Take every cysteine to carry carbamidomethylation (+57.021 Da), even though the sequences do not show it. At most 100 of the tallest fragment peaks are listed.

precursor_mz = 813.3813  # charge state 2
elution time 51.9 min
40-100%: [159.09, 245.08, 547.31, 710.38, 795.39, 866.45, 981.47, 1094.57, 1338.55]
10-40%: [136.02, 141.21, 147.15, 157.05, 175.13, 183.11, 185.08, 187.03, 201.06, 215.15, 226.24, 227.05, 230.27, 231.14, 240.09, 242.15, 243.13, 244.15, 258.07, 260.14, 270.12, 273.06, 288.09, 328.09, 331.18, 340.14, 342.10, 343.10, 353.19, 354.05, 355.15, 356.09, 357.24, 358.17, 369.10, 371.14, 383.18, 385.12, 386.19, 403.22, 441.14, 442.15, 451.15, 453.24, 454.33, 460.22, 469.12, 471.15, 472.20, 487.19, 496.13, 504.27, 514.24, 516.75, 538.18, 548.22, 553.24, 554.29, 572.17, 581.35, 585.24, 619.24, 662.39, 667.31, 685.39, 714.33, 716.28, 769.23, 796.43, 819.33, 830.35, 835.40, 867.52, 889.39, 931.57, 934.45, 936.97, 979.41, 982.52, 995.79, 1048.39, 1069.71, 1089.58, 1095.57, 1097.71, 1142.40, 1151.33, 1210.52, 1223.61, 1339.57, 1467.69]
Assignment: GTEDELDK(+27.99)YSEALK
Est. probability: 90%
Theoretical neutral mass: 1624.7468 Da; Precursor error: +0.8 ppm; Share of listed intensity explained: 38%; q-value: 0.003; Stretches of unproven order: G1-T2, A12-L13
Peak assignments: 981.47: y8 | 1094.57: y9 | 710.38: y6 | 547.31: y5 | 159.09: b2 | 1338.55: y11 | 866.45: y7 | 147.15: y1 | 243.13: y2-NH3 | 331.18: y3 | 982.52: y8 isotope | 242.15: y2-H2O | 1095.57: y9 isotope | 1223.61: y10 | 260.14: a3 or y2 | 385.12: b4-H2O | 1339.57: y11 isotope | 136.02: imm Y | 270.12: b3-H2O | 288.09: b3 | 867.52: y7 isotope | 403.22: b4 | 460.22: y4 | 514.24: b5-H2O | 504.27: a5 | 1467.69: y12 | 548.22: y5 isotope

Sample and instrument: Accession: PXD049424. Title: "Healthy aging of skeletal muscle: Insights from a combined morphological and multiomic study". Sample species: Homo sapiens. Conditions of this sample: material: skeletal muscle biopsy; clinical group: healthy (no neuromuscular disorder); extract: whole tissue protein lysate, tryptic digest. Protease used: trypsin. Fragmentation by HCD; spectra measured on Orbitrap Fusion Lumos. Low-resolution MS/MS; allow 0.5 m/z on fragment masses.